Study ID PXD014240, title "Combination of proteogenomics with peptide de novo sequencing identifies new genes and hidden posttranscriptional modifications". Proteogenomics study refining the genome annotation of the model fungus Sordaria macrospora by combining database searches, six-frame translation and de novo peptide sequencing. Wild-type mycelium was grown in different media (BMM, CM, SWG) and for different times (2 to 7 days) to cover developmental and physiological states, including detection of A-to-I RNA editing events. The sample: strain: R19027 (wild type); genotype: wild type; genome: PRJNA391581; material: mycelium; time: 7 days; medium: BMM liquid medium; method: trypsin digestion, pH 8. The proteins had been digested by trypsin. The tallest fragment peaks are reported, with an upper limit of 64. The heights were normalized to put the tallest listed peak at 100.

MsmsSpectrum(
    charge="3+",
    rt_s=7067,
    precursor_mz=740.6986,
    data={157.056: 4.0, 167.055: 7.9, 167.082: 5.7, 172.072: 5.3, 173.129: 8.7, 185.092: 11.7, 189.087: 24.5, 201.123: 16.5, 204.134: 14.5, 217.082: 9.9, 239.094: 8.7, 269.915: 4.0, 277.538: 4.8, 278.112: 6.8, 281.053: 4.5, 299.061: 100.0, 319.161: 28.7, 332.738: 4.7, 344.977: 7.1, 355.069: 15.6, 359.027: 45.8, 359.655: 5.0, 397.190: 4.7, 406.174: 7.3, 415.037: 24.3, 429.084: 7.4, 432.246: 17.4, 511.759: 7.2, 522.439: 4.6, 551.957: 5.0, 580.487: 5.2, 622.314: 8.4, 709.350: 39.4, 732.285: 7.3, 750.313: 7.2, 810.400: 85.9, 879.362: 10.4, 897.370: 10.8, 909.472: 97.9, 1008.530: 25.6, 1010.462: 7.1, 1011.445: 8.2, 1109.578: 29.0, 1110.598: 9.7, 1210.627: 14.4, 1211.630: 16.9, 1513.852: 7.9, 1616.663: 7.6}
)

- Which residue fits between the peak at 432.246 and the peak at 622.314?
  Peak-to-peak difference 190.068; matches tryptophan (W) with oxidation to kynurenine, residue mass 190.074.

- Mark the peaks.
  y(2) +GK 204.134, y(3) +D 319.161, y(4) +L 432.246, y(5) +W[+3.9949] 622.314, y(6) +S 709.350, y(7) +T 810.400, y(8) +V 909.472, y(9) +V 1008.530, y(10) +T 1109.578, y(11) +T 1210.627, b(2) +DT 217.082, b(7) 750.313, b(8) +F 897.370, b(9) +I 1010.462, y(7)-17(2+) 397.190, b(7)-18 732.285, b(8)-18 879.362, a(2) 189.087, internal NG 172.072, internal TV-28 173.129, internal TV 201.123, internal SW[+3.9949] 278.112, y(11) isotope 1211.630

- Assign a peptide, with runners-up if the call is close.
  DTNGSQFFITTVVTSW[+3.9949]LDGK (90%)

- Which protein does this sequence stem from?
  Peptidyl-prolyl cis-trans isomerase (SMACR_07541, A0A8S8ZZB6), residues 137 to 156.

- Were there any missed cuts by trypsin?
  None present.

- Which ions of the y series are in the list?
  y2, y3, y4, y5, y6, y7, y8, y9, y10 and y11.

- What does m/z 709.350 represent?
  The ion observed at m/z 709.350 is y(6). It represents the last 6 residues (SWLDGK), charge 1+.